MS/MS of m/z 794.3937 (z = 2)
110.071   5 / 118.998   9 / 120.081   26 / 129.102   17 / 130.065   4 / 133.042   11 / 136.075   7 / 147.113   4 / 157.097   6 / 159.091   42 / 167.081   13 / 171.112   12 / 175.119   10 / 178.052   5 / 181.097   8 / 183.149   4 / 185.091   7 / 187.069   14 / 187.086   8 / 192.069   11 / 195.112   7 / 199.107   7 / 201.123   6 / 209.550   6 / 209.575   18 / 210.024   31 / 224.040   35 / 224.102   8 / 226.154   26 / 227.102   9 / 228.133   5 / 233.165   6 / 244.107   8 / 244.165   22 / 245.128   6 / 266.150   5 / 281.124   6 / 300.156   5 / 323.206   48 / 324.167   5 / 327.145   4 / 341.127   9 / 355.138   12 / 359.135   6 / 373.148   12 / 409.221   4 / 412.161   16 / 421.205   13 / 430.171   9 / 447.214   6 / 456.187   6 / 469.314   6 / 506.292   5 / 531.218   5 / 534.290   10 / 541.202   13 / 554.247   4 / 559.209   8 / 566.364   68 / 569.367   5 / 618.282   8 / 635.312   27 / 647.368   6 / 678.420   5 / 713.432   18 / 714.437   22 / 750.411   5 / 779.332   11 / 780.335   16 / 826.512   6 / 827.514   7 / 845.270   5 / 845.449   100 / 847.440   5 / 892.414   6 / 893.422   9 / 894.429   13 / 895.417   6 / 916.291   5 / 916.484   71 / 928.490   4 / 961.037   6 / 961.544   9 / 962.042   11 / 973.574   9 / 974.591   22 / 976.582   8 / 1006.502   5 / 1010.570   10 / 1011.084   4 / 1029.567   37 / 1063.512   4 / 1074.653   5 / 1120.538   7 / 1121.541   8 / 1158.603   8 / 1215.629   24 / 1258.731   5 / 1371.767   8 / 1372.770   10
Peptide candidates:
  EGWGEIAPLPEFSR (secure)
Molecular formula: C73H106N18O22
Mass error: -0.0 ppm
Order not fixed by the main ion series: E1-G2, P8-L9, P10-E11, F12-S13
Fragment ions:
- 175.119: y1+
- 409.221: y3+
- 635.312: y5+
- 845.449: y7+
- 916.484: y8+
- 1029.567: y9+
- 1158.603: y10+
- 1215.629: y11+
- 187.069: b2+
- 373.148: b3+
- 430.171: b4+
- 559.209: b5+
- 618.282: y5-NH3+
- 355.138: b3-H2O+
- 412.161: b4-H2O+
- 541.202: b5-H2O+
- 531.218: a5+
- 300.156: internal GEI
- 120.081: imm F
- 159.091: imm W

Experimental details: The protease here was trypsin. Tandem mass spectra were obtained on Q Exactive HF.